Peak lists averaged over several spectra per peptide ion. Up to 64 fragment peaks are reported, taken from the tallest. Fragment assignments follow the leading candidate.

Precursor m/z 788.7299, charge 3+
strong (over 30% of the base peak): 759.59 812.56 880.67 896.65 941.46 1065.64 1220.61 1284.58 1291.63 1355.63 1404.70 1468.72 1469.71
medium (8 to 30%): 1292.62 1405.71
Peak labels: y7 = 759.59 | y8 = 896.65 | b7 = 941.46 | b10 = 1284.58 | b11 = 1355.63 | b12 = 1468.72 | b15-H2O++ = 880.67 | b12 isotope = 1469.71
Interpretation: RYTEDM[+15.9949]ELDDAIHTAILTLK [highly likely, 90%]
Theoretical neutral mass: 2363.1679 Da

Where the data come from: The material is from Zea mays. Spectra were acquired by HCD fragmentation. MS2 resolution: low (0.5 m/z tolerance).